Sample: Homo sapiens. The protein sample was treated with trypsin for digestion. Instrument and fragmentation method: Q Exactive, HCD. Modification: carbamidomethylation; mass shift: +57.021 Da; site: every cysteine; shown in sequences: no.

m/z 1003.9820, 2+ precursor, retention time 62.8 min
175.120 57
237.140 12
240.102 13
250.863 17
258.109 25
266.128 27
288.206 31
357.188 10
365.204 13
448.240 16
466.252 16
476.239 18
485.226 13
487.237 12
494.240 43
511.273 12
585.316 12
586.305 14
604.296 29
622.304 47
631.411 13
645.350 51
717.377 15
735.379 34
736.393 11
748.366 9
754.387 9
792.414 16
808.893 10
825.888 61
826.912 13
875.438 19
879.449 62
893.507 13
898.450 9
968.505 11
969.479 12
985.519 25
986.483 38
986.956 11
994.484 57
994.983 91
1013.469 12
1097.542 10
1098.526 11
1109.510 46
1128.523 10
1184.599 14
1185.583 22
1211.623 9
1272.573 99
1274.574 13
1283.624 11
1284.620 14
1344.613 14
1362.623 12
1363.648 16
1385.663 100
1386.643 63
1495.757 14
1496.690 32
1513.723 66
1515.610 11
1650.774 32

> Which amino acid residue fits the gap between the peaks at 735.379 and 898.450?
The peaks are 163.071 apart, matching tyrosine (Y) with residue mass 163.063.

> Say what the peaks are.
y1 175.120; y2 288.206; y5 645.350; y6 792.414; y7 879.449; y8 994.484; y9 1109.510; y10 1272.573; y11 1385.663; y12 1513.723; y13 1650.774; y13++ 825.888; y14++ 875.438; b2 258.109; b4 494.240; b5 622.304; b6 735.379; b7 898.450; b8 1013.469; b9 1128.523; b11 1362.623; y12-NH3 1496.690; y12-H2O++ 748.366; b2-H2O 240.102; b4-H2O 476.239; b5-H2O 604.296; b6-H2O 717.377; b11-H2O 1344.613; prec-H2O++ 994.983; internal HQ 266.128

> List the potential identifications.
EQVHQLYDDSFPMEIR (confidence 99%)

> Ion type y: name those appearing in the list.
y1, y2, y5, y6, y7, y8, y9, y10, y11, y12, y13 and y14.

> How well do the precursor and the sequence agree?
Calc. m/z 1003.9675, error +14.5 ppm.

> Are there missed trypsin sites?
Missed cleavages: none.

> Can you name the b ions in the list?
b2, b4, b5, b6, b7, b8, b9 and b11.